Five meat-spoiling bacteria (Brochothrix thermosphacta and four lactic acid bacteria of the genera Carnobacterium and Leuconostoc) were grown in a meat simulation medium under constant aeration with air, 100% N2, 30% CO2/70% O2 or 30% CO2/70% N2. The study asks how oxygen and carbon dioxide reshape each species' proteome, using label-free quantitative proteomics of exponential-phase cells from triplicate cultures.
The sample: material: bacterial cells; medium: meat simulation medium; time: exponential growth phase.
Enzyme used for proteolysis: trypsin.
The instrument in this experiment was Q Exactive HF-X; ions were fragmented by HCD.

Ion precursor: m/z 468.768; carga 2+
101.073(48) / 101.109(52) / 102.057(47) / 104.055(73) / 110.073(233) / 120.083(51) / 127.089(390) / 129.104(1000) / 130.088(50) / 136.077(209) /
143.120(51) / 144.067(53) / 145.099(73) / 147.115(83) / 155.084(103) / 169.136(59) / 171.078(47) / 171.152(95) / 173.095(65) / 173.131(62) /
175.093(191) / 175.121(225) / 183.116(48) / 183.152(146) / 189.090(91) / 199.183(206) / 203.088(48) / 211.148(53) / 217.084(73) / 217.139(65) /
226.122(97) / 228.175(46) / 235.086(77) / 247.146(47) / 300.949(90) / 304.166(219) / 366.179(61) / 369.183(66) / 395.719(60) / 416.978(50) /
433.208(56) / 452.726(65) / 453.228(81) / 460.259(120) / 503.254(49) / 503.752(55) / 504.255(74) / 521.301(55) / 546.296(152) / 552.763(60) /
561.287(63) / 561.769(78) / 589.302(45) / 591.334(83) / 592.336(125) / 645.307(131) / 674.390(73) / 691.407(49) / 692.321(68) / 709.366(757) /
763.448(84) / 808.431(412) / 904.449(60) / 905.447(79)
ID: KVYLEER [very high, 99%]
Molecular formula: C42H69N11O13; Calculated monoisotopic mass: 935.5076 Da; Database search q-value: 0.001; Stretches of unproven order: none
Peak annotations: {"a1": 101.11, "imm E": 102.06, "imm Y": 136.08, "y1": 175.12, "b2-NH3": 211.15, "b2": 228.18, "y2": 304.17, "y3": 433.21, "prec-NH3++": 460.26, "y4": 546.30, "y5": 709.37, "y6": 808.43}